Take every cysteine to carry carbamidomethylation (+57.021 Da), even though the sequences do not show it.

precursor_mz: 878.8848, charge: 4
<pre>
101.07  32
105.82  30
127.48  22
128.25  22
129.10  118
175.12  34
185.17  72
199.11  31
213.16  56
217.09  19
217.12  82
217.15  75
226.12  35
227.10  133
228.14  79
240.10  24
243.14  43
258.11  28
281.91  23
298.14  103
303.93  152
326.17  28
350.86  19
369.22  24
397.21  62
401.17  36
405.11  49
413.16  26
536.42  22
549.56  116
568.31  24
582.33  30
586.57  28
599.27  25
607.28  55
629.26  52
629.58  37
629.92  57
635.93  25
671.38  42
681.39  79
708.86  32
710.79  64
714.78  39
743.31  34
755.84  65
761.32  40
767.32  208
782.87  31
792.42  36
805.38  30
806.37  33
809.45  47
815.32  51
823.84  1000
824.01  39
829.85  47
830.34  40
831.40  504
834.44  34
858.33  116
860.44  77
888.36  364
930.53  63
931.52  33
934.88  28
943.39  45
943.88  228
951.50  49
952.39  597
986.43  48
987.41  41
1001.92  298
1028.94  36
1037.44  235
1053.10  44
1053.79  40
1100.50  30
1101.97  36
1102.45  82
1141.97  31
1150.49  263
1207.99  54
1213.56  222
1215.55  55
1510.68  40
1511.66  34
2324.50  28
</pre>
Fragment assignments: 823.84 y13++, 952.39 y15++, 888.36 y14++, 1001.92 y16++, 1150.49 y19++, 1037.44 y17++, 943.88 y15-NH3++, 1213.56 b10, 767.32 y19+++, 227.10 PE internal, 549.56 y13+++, 298.14 PEA internal, 681.39 b6, 228.14 b2, 755.84 b13++, 710.79 y11++, 397.21 PEAV internal, 607.28 b10++, 1207.99 y20++, 815.32 y13-NH3++, 405.11 CED internal, 809.45 b7, 943.39 y15-H2O++, 1053.10 y26+++, 243.14 NK internal, 1510.68 b13, 1101.97 y18++, 1028.94 y17-NH3++, 792.42 b7-NH3, 743.31 PEVQCE internal, 175.12 y1, 101.07 immonium Q, 199.11 PE-CO internal, 1141.97 y19-NH3++, 805.38 b14++, 582.33 b5, 258.11 QE internal, 326.17 PEV internal, 240.10 QE-H2O internal
First choice: INKPEVQCEDPEAVQEPESCSEHRAECER
Probability correct: 99%
Precursor error: +1.8 ppm
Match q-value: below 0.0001
Protein's organism: Mus musculus

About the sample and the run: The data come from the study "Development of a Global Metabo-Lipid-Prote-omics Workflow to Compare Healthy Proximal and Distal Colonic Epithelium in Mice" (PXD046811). This one is from Mus musculus. The sample: genotype: wild type; health: healthy. Protein digestion was performed with trypsin. Mass spectrometer: Q Exactive HF-X. Fragmentation method: HCD.